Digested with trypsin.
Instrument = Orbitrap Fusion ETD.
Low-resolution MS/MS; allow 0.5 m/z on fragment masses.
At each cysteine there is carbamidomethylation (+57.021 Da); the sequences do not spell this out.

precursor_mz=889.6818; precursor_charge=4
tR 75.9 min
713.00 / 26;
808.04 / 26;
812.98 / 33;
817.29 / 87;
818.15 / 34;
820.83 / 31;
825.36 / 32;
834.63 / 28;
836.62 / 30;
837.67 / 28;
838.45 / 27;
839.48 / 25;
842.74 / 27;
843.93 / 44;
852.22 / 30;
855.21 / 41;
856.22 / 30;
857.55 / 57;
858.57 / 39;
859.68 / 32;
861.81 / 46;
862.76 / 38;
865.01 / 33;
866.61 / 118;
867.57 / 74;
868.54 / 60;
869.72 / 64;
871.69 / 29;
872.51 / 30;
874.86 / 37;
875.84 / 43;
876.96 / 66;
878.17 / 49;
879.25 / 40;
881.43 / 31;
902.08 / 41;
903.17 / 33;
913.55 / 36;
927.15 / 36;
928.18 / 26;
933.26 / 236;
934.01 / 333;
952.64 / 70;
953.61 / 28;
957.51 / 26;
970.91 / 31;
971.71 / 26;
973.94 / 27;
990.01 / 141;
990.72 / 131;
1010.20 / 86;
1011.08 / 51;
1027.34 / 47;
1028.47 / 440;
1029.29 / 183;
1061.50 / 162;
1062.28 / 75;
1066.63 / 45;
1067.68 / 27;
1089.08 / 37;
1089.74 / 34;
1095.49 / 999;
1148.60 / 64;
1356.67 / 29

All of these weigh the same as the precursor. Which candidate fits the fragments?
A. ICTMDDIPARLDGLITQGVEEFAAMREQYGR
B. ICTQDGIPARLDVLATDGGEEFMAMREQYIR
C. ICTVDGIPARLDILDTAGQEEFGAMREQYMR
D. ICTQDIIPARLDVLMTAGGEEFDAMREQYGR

(C)
b and y ions matched to peaks: 7 for A, 7 for B, 17 for C and 9 for D.

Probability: 0.99
Annotation: y14^2 (866.61), y17^2 (1010.20), y26^3 (990.01), y27^3 (1028.47), y24^3 or b18-NH3^2 (933.26)